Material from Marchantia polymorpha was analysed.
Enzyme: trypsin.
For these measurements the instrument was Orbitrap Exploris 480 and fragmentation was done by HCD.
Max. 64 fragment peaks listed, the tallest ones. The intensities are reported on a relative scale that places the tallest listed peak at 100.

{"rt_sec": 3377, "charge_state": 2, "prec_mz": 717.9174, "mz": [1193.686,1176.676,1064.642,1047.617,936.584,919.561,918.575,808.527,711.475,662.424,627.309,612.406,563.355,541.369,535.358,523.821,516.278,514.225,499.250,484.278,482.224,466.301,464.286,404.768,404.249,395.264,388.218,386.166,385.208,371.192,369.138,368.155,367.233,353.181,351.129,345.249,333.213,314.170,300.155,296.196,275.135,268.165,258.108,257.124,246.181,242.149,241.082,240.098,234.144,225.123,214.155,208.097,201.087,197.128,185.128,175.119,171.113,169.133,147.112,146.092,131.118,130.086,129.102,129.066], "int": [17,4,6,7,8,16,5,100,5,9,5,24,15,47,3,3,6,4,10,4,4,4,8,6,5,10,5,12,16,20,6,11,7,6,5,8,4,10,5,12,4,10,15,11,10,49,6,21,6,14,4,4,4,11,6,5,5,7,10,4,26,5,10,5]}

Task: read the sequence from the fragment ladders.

The uncharged mass of the precursor at m/z 717.9174 (2+) is 1433.820 Da.

In the y series, reading runs from the C-terminus and begins at water plus a proton (19.018):
y1 147.112: +128.094 = K
y2 246.181: +99.069 = V
y3 345.249: +99.068 = V
y5 541.369: +196.120 = a gap, perhaps P + V
y6 612.406: +71.037 = A
y7 711.475: +99.069 = V
y8 808.527: +97.052 = P
y9 936.584: +128.057 = Q
y10 1064.642: +128.058 = Q
y11 1193.686: +129.044 = E
Between the last y ion and the whole peptide (MH+): 241.14 = a gap, perhaps L/I + Q

b-ion series, N-terminus onward, starting at 1.007 (a proton):
b2 242.149: +241.142 = a gap, perhaps L/I + Q
b3 371.192: +129.043 = E
b4 499.250: +128.058 = Q
b5 627.309: +128.059 = Q

Sequence with mass gaps: [241.142 Da]EQQPVA[196.120 Da]VVK.

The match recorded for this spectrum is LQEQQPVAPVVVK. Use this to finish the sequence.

LQ weighs 241.143, for the gap of 241.142.
PV weighs 196.121, for the gap of 196.120.
Peptide mass: 1433.824 Da (calculated).

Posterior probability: 99%
Annotation: 147.112 [y1 +K], 246.181 [y2 +V], 345.249 [y3 +V], 541.369 [y5 +PV], 612.406 [y6 +A], 711.475 [y7 +V], 808.527 [y8 +P], 404.768 [y8^2], 936.584 [y9 +Q], 1064.642 [y10 +Q], 1193.686 [y11 +E], 242.149 [b2 +LQ], 371.192 [b3 +E], 499.250 [b4 +Q], 627.309 [b5 +Q], 129.102 [y1-18], 130.086 [y1-17], 919.561 [y9-17], 1047.617 [y10-17], 225.123 [b2-17], 353.181 [b3-18], 482.224 [b4-17], 214.155 [a2], 169.133 [int. PV-28], 171.113 [int. VA], 197.128 [int. PV], 240.098 [int. QE-18], 257.124 [int. QQ], 258.108 [int. QE], 268.165 [int. PVA], 296.196 [int. PVV], 367.233 [int. VAPV], 368.155 [int. QEQ-18], 386.166 [int. QEQ], 395.264 [int. PVVV], 464.286 [int. PVAPV], 514.225 [int. QEQQ], 563.355 [int. PVAPVV]